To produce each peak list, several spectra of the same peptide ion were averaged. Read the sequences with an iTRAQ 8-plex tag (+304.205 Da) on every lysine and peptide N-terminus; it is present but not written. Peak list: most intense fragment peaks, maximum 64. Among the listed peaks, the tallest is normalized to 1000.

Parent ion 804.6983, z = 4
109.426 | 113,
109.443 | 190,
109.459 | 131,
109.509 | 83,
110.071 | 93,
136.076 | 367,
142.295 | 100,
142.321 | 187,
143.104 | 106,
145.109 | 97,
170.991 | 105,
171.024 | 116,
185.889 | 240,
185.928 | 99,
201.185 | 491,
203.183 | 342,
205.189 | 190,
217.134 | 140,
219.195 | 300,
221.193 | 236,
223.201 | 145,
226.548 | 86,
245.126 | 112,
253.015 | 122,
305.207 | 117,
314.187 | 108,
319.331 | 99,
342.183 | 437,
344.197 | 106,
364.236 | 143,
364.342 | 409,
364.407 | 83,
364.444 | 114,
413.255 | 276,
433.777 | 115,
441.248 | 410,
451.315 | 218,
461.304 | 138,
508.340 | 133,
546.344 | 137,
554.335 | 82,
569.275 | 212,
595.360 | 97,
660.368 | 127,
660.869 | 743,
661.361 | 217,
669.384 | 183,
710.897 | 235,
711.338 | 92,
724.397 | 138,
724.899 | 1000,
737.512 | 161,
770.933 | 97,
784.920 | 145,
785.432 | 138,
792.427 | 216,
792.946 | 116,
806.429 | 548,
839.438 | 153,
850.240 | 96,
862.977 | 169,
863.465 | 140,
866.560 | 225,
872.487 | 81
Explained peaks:
  451.315 y1 +K
  508.340 y2 +G
  595.360 y3 +S
  724.397 y4 +E
  839.438 y5 +D
  737.512 b1 +K
  866.560 b2 +E
  433.777 b2(2+)
  546.344 b5(2+) +PGA
  660.869 b7(2+) +ND
  724.899 b8(2+) +Q
  806.429 b9(2+) +Y
  862.977 b10(2+) +L
  342.183 internal-PPF
  344.197 internal-PFV
  441.248 internal-PPFV
  554.335 internal-PPFVI
  136.076 immonium Y
  305.207 intact tag
  661.361 b7(2+) isotope
  863.465 b10(2+) isotope
Match: KEPGANDQYLPPFVIVDESGK
Confidence: 0.99
Modified residues: only the fixed ones
Elemental formula: C125[13C]21H231N34[15N]3O43
Explained intensity: 45%
Bond coverage: 12 of 20
From protein: 2,3-bisphosphoglycerate-independent phosphoglycerate mutase 1 (PGM1, O04499)
Species: Arabidopsis thaliana
Residues the ladder does not order: P3-A5, N6-D7, P11-V16

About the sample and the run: This sample is of Arabidopsis thaliana origin. Fragmentation: HCD.